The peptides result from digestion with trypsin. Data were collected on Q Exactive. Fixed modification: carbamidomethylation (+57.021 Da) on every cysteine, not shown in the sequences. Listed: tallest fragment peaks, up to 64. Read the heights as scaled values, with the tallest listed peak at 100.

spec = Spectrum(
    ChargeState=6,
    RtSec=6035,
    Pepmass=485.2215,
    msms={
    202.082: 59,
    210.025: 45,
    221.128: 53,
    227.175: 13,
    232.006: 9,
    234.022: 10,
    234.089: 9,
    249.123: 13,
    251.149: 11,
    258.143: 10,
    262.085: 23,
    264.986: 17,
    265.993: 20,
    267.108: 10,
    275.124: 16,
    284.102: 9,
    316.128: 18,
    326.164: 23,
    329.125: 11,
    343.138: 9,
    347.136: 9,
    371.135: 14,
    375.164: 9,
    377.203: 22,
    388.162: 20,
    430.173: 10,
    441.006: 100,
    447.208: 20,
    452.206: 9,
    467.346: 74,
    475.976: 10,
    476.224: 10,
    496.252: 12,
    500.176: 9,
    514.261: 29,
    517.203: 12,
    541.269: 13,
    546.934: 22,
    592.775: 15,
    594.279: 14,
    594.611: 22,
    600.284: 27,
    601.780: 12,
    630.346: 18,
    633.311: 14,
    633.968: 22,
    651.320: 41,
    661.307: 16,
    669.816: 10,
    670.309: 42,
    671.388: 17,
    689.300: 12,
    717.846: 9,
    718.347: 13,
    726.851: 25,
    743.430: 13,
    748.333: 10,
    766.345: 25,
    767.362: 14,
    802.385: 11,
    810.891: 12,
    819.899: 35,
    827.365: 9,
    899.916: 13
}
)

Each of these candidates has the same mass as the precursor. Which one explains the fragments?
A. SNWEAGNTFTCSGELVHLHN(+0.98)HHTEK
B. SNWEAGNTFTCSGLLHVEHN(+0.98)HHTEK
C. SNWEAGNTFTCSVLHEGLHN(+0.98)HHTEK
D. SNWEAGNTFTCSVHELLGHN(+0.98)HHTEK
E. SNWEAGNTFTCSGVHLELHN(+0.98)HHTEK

C fits best. In terms of matched b and y ions, the counts are 14 for A, 14 for B, 18 for C, 15 for D and 14 for E.

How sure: near certain, 99%
Matched peaks:
b2 202.082
TC-CO internal 234.089
y4-NH3++ 249.123
LH internal 251.149
y2-H2O 258.143
TC internal 262.085
HE internal 267.108
HH internal 275.124
WE internal 316.128
y5++ 326.164
CSV-H2O internal 329.125
CSV internal 347.136
b3-NH3 371.135
y6-NH3++ 375.164
y3 377.203
b3 388.162
NWE internal 430.173
y11+++ 447.208
y7++ 452.206
y4-H2O 496.252
b4-NH3 500.176
y4 514.261
b4 517.203
y14+++ 546.934
y10-H2O++ 592.775
y15+++ 600.284
y10++ 601.780
y5-H2O 633.311
y16+++ 633.968
y5 651.320
y11-H2O++ 661.307
y11++ 670.309
y12-H2O++ 717.846
y12-H2O++ isotope 718.347
y12++ 726.851
y6-H2O 748.333
y6 766.345
y14-H2O++ 810.891
y14++ 819.899
y15++ 899.916